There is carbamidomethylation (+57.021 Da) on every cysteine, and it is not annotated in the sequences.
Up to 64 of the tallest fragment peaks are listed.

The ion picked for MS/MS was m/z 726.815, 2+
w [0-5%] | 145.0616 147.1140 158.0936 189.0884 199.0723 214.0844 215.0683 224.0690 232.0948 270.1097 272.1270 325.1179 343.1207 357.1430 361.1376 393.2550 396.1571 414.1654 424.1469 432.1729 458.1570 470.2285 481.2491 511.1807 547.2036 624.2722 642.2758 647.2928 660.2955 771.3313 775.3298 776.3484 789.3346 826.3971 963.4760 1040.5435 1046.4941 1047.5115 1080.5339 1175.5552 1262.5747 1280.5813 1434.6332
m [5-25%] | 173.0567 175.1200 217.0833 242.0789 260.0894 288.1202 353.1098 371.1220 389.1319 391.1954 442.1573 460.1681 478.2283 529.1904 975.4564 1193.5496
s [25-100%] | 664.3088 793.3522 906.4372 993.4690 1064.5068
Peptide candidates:
1. DGSEASLEWSSER [very high]
Formula: C59H89N17O26
Calculated mass: 1451.6165 Da
Explained intensity: 88%
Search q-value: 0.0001
Species: Homo sapiens
Neutral mass: 1451.615 Da
Residues the ladder does not order: D1-G2, S11-E12
Labelled peaks:
  145.0616 a2
  158.0936 y1-NH3
  173.0567 b2
  175.1200 y1
  189.0884 int(SE-CO)
  199.0723 int(SE-H2O)
  217.0833 int(SE)
  232.0948 a3
  242.0789 b3-H2O
  260.0894 b3
  270.1097 int(SEA-H2O)
  288.1202 int(SEA)
  361.1376 a4
  371.1220 b4-H2O
  389.1319 b4
  391.1954 y3
  432.1729 a5
  442.1573 b5-H2O
  460.1681 b5
  478.2283 y4
  529.1904 b6-H2O
  547.2036 b6
  642.2758 b7-H2O
  664.3088 y5
  789.3346 b8
  793.3522 y6
  906.4372 y7
  975.4564 y8-H2O
  993.4690 y8
  1046.4941 y9-H2O
  1064.5068 y9
  1193.5496 y10
  1262.5747 y11-H2O
  1280.5813 y11

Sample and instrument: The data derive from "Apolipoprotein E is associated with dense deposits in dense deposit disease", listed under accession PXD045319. Sample origin: Homo sapiens. Sample details: material: laser-microdissected glomeruli (FFPE kidney biopsy); clinical group: dense deposit disease. Protein digestion was performed with trypsin.